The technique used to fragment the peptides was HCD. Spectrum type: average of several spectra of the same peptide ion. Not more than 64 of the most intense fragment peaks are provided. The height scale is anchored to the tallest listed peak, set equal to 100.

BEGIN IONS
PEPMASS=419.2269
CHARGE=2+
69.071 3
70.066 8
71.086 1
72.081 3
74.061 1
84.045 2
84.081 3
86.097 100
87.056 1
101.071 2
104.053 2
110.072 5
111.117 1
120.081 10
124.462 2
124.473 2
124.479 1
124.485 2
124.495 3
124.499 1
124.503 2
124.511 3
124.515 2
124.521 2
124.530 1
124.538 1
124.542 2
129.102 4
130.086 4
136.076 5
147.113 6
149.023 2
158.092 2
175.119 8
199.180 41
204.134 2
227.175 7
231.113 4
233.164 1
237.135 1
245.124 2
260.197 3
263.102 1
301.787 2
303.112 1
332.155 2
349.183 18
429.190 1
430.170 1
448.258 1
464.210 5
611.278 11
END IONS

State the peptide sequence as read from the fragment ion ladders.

The 2+ precursor ion, m/z 419.2269, has neutral mass 836.439 Da.

y series | from C-terminus | start H2O + H+ (19.018):
y1 175.119: +156.101 = R
y3 349.183: +174.064 = maybe A + C, or S + S; order not shown
y4 464.210: +115.027 = D
y5 611.278: +147.068 = F
What remains between the final y ion and the whole peptide (MH+)? 226.17 = a gap consistent with L/I + L/I

These steps get as far as {226.17}FD{174.064}R, leaving the gaps open.

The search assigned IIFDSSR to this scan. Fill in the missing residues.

226.17 = II (calculated 226.168)
174.064 = SS (calculated 174.064)
Peptide mass: 836.439 Da (calculated).

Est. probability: 98%
Peak labels:
  86.097 Imm-L/I
  120.081 Imm-F
  158.092 y1-NH3
  175.119 y1
  199.180 a2
  227.175 b2
  245.124 y2-NH3
  263.102 int FD
  332.155 y3-NH3
  349.183 y3
  464.210 y4
  611.278 y5